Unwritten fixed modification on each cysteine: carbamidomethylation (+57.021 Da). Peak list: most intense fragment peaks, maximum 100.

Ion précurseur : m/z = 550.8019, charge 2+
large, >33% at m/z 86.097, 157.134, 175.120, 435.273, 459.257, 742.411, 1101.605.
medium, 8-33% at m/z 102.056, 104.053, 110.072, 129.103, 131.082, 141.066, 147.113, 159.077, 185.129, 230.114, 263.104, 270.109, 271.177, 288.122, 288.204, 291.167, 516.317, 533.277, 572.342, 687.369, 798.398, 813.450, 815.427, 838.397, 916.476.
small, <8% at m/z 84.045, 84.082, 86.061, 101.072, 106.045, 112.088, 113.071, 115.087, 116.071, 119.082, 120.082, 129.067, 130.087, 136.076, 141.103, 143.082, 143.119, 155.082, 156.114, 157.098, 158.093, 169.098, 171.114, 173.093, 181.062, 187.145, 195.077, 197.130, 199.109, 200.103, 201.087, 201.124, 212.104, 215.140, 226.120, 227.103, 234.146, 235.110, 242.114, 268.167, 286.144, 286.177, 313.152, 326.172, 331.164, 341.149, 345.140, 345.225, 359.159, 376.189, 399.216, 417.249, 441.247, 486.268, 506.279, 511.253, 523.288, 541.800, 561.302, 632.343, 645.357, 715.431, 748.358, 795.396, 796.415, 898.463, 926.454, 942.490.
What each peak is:
m/z 147.113: y1 +K
m/z 234.146: y2 +S
m/z 291.167: y3 +G
m/z 459.257: y5 +PA
m/z 572.342: y6 +I
m/z 687.369: y7 +D
m/z 815.427: y8 +Q
m/z 916.476: y9 +T
m/z 185.129: b2 +AL
m/z 286.177: b3 +T
m/z 129.103: y1-H2O
m/z 130.087: y1-NH3
m/z 441.247: y5-H2O
m/z 798.398: y8-NH3
m/z 399.216: y8-H2O^2+
m/z 898.463: y9-H2O
m/z 506.279: y10-H2O^2+
m/z 268.167: b3-H2O
m/z 511.253: b5-H2O
m/z 157.134: a2
m/z 541.800: prec-H2O^2+
m/z 226.120: int. PAG
m/z 313.152: int. PAGS
m/z 326.172: int. DIP
m/z 345.140: int. TQD
m/z 84.045: imm. Q-NH3
m/z 84.082: imm. K-NH3
m/z 86.097: imm. L/I
m/z 101.072: imm. Q
Call: ALTQDIPAGSK 0.99
Chemical formula: C47H81N13O17; Matched intensity: 36%; Backbone bonds with an ion: 8 of 10; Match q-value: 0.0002; Protein match: Thermophilic serine proteinase (SRIMR7_10645, A0ABY3Z292); Species: Streptomyces rimosus; Residues the ladder does not order: A1-L2, P7-A8

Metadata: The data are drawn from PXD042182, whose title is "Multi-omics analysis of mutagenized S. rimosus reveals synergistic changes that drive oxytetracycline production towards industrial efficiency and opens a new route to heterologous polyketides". organism=Streptomyces rimosus subsp. rimosus. Recorded for this sample: material: cells. Proteolysis: trypsin. Spectra from Q Exactive HF. Where isotope peaks gave a fragment's charge, it was converted to its singly charged m/z.